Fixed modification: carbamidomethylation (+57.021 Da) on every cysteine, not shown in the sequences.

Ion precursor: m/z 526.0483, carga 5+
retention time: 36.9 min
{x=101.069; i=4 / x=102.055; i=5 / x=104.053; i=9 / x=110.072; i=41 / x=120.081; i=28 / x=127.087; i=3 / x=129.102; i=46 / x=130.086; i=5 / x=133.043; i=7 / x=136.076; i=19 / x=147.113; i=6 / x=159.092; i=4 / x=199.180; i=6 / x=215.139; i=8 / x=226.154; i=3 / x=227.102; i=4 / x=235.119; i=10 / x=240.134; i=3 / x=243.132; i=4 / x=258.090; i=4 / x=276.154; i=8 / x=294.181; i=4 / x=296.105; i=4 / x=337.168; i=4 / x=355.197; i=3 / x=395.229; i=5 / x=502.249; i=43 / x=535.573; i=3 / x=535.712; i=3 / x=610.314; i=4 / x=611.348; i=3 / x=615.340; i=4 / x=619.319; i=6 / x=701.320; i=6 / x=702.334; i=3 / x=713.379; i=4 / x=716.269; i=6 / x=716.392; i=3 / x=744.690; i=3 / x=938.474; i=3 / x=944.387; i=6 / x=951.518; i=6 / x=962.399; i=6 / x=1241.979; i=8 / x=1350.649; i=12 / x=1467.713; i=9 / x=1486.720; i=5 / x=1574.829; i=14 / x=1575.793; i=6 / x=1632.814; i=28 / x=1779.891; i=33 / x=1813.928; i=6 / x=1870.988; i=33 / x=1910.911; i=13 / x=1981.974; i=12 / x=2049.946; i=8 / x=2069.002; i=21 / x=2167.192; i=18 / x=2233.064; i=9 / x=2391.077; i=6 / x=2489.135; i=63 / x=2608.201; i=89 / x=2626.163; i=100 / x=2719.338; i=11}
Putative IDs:
- HPCYSAMFGPKGFGRGGAESHTFK (confidence 0.99)
Mass error: +1.7 ppm
Cleavages seen: 14 of 23
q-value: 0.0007
Protein: Cysteine-rich protein 1 (Crip1, P63254)
Location: 54-77
Measured neutral mass: 2625.205 Da
Residues whose order the peaks leave open: P10-K11, G12-E19, S20-H21
Marked peaks:
{x=101.069; i=4; label=unassigned / x=102.055; i=5; label=imm(E) / x=104.053; i=9; label=imm(M) / x=110.072; i=41; label=imm(H) / x=120.081; i=28; label=imm(F) / x=127.087; i=3; label=unassigned / x=129.102; i=46; label=y1-H2O / x=130.086; i=5; label=y1-NH3 / x=133.043; i=7; label=imm(C(cam)) / x=136.076; i=19; label=imm(Y) / x=147.113; i=6; label=y1 / x=159.092; i=4; label=unassigned / x=199.180; i=6; label=unassigned / x=215.139; i=8; label=unassigned / x=226.154; i=3; label=unassigned / x=227.102; i=4; label=unassigned / x=235.119; i=10; label=b2 / x=240.134; i=3; label=unassigned / x=243.132; i=4; label=unassigned / x=258.090; i=4; label=unassigned / x=276.154; i=8; label=unassigned / x=294.181; i=4; label=y2 / x=296.105; i=4; label=unassigned / x=337.168; i=4; label=unassigned / x=355.197; i=3; label=unassigned / x=395.229; i=5; label=y3 / x=502.249; i=43; label=unassigned / x=535.573; i=3; label=unassigned / x=535.712; i=3; label=unassigned / x=610.314; i=4; label=unassigned / x=611.348; i=3; label=unassigned / x=615.340; i=4; label=unassigned / x=619.319; i=6; label=y5 / x=701.320; i=6; label=unassigned / x=702.334; i=3; label=unassigned / x=713.379; i=4; label=unassigned / x=716.269; i=6; label=unassigned / x=716.392; i=3; label=unassigned / x=744.690; i=3; label=y21+++ / x=938.474; i=3; label=unassigned / x=944.387; i=6; label=unassigned / x=951.518; i=6; label=unassigned / x=962.399; i=6; label=unassigned / x=1241.979; i=8; label=unassigned / x=1350.649; i=12; label=y13 / x=1467.713; i=9; label=unassigned / x=1486.720; i=5; label=unassigned / x=1574.829; i=14; label=unassigned / x=1575.793; i=6; label=y15 / x=1632.814; i=28; label=y16 / x=1779.891; i=33; label=y17 / x=1813.928; i=6; label=unassigned / x=1870.988; i=33; label=unassigned / x=1910.911; i=13; label=y18 / x=1981.974; i=12; label=y19 / x=2049.946; i=8; label=unassigned / x=2069.002; i=21; label=y20 / x=2167.192; i=18; label=unassigned / x=2233.064; i=9; label=unassigned / x=2391.077; i=6; label=unassigned / x=2489.135; i=63; label=y23 / x=2608.201; i=89; label=unassigned / x=2626.163; i=100; label=unassigned / x=2719.338; i=11; label=unassigned}

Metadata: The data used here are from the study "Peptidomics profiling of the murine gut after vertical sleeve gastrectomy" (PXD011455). Origin (species): Mus musculus. Sample details: extract: 80% acetonitrile supernatant, HLB solid phase extraction, reduced and alkylated peptides. The peptides were measured without protease digestion. Acquisition instrument: Q Exactive.